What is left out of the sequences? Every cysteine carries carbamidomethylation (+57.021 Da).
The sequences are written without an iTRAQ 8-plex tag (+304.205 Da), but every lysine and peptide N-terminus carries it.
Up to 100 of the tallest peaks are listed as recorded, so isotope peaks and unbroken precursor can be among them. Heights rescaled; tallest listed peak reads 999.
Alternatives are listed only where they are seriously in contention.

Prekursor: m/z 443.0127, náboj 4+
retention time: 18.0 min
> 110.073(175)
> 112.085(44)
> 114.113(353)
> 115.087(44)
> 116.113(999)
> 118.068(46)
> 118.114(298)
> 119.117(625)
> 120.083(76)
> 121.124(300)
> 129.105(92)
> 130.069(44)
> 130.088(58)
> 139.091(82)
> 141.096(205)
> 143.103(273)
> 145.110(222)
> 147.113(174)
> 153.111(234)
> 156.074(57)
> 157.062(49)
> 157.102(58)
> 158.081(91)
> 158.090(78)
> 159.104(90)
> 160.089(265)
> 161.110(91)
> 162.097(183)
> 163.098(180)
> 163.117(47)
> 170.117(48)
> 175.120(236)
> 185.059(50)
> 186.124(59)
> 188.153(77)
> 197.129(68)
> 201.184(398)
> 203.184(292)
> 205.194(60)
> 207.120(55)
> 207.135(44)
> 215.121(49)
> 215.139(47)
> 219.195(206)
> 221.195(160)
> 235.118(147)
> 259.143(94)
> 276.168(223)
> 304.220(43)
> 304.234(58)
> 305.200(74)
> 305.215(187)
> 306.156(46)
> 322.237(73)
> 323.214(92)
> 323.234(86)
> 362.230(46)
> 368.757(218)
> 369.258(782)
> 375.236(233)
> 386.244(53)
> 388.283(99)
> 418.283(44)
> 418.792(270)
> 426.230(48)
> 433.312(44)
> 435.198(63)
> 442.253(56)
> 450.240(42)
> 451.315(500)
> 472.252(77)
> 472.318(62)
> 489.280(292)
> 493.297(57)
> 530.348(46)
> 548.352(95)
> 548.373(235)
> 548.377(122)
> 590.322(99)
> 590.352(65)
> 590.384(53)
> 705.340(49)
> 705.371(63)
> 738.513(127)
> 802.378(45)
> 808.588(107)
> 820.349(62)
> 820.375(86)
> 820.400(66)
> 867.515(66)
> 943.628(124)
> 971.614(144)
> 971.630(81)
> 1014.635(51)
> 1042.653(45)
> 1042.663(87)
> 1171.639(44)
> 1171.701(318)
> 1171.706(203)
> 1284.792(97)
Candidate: KVIDDTNVTR - high, 99%
Monoisotopic mass: 1768.0304 Da; Precursor error: -4.9 ppm; Observed mass: 1768.022 Da
Fragment assignments:
imm. R-NH3	112.085
reporter	114.113
reporter	116.113
reporter	118.114
reporter	119.117
y1-NH3	158.090
y1	175.120
y2-NH3	259.143
y2	276.168
b1^2+	369.258
y3	375.236
b2^2+	418.792
y4-NH3	472.252
y4	489.280
y5	590.322
b5^2+	590.352
y6	705.340
y7-H2O	802.378
a2	808.588
y7	820.375

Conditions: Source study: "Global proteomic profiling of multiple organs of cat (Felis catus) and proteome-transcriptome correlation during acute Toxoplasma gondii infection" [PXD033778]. The sample material stems from Felis catus. Experimental condition: time: 7 days post-infection. Digestion was done with trypsin. The spectra were recorded on TripleTOF 5600.